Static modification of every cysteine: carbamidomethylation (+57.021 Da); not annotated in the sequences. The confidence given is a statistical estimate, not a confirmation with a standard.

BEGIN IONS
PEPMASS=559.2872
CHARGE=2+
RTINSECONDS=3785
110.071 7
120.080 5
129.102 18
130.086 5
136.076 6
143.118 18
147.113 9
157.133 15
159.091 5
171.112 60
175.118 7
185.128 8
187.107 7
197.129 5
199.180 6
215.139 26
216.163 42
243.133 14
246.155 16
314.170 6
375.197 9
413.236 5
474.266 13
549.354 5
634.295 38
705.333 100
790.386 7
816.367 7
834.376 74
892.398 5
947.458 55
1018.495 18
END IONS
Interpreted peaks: 705.333 -> y6; 834.376 -> y7; 171.112 -> b2; 947.458 -> y8; 634.295 -> y5; 215.139 -> int(LE-CO); 143.118 -> a2; 1018.495 -> y9; 246.155 -> y2; 157.133 -> int(AL-CO); 243.133 -> int(LE); 474.266 -> y4; 375.197 -> y3; 185.128 -> int(AL); 816.367 -> y7-H2O; 175.118 -> y1; 314.170 -> int(ALE); 413.236 -> b4
Best hit: VALEACVEAR - firm
Modified residues: only the fixed ones | Chemical formula: C46H80N14O16S | Calculated monoisotopic mass: 1116.5597 Da | Precursor mass error: +0.1 ppm | Intensity explained: 79% | Bond coverage: 9 of 9 | Order not shown by the fragments: none

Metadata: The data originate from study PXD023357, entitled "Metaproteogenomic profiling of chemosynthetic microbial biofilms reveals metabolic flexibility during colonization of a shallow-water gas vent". Conditions of this sample: organism: microbial mat metagenome (Epsilon- and Gammaproteobacteria); material: filamentous microbial biofilm; setting: shallow-water marine gas vent, about 3 m depth; extract: total protein, Laemmli buffer and urea, in-gel trypsin digest; method: label-free nanoLC-MS/MS, C18, Q Exactive HF, data-dependent acquisition. Enzyme used for proteolysis: trypsin.